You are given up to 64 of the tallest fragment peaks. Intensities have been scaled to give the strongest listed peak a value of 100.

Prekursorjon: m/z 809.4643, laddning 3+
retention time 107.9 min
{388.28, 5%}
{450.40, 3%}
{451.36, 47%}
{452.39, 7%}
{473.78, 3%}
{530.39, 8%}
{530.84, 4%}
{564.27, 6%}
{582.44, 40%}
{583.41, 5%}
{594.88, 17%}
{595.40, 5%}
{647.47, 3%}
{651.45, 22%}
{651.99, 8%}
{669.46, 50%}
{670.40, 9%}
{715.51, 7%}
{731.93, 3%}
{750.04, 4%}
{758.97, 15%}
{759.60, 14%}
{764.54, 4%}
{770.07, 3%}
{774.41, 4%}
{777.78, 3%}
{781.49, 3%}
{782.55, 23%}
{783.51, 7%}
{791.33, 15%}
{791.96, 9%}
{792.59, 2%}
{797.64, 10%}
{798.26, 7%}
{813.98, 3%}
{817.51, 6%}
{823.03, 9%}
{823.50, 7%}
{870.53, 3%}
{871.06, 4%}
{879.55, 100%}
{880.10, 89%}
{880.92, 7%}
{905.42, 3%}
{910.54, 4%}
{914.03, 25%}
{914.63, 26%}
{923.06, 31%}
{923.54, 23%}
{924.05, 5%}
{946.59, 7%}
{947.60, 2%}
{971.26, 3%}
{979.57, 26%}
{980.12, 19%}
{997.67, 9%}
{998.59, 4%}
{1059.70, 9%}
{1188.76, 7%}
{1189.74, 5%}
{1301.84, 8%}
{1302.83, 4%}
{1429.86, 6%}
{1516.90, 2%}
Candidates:
1. (tmtpro)-TLQGLEIELQSQLSMK(tmtpro) (likely)
2. (tmtpro)-TIQGLEIELQSQLSMK(tmtpro) (long shot)
Precursor neutral mass: 2425.371 Da
Peak identities (best match):
  451.36 y1
  452.39 y1 13C
  582.44 y2
  583.41 y2 13C
  594.88 b8^2
  647.47 b3
  651.45 b9^2 or y3-18
  669.46 y3
  670.40 y3 13C
  715.51 b10^2
  731.93 y10-18^2
  750.04 b11-18^2
  758.97 b11^2
  764.54 y4-18
  782.55 y4
  783.51 y4 13C
  813.98 b12-18^2
  817.51 b5
  823.03 b12^2
  870.53 b13-18^2
  879.55 b13^2
  910.54 y5
  914.03 b14-18^2
  923.06 b14^2
  946.59 b6
  947.60 b6 13C
  979.57 y6-18 or b15-18^2
  997.67 y6
  998.59 y6 13C
  1059.70 b7
  1188.76 b8
  1189.74 b8 13C
  1301.84 b9
  1302.83 b9 13C
  1429.86 b10
  1516.90 b11

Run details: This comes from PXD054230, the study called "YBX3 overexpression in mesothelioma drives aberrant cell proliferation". Species of origin: Homo sapiens. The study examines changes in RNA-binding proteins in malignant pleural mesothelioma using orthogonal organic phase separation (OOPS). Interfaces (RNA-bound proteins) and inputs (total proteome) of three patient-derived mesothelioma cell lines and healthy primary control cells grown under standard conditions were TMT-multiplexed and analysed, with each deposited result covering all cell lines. Peptides were produced with trypsin as the protease. Acquisition: CID on Orbitrap Fusion Lumos. MS2 resolution: low (0.5 m/z tolerance).